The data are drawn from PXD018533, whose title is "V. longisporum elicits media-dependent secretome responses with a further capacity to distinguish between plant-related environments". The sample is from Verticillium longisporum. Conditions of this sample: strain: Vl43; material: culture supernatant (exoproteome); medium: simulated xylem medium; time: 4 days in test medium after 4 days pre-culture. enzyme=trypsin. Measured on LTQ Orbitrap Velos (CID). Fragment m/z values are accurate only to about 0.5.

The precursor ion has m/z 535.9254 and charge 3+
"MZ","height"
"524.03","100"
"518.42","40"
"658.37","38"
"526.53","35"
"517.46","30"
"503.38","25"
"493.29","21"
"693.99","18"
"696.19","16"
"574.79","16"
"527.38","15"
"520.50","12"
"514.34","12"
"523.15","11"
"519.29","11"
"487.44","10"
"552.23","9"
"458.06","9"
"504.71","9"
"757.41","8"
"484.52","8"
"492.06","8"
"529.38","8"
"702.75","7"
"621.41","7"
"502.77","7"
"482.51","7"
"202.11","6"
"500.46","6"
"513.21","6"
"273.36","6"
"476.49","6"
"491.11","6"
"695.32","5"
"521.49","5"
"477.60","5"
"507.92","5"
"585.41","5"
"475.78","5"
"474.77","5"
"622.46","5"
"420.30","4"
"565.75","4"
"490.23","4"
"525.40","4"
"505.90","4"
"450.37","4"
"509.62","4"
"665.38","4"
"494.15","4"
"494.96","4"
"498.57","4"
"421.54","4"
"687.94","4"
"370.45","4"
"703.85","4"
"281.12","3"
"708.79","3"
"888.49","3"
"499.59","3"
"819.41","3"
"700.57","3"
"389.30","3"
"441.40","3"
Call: NSAGQYPTGNINVDR
Reliability: 99%
Runners-up: none in contention
Modified residues: none; Elemental formula: C66H104N22O25; Intensity explained: 25%; Backbone bonds with an ion: 7 of 14; Measured neutral mass: 1604.754 Da
Explained peaks: 389.30 = y3 +VDR, 503.38 = y4 +N, 888.49 = y8, 493.29 = y9^2+ +P, 574.79 = y10^2+ +Y, 202.11 = b2 +NS, 458.06 = b5 +AGQ, 621.41 = b6 +Y, 819.41 = b8 +PT, 552.23 = b11^2+ +GNI, 484.52 = y9-H2O^2+, 693.99 = y13-H2O^2+, 658.37 = y12-H2O^2+ or b13^2+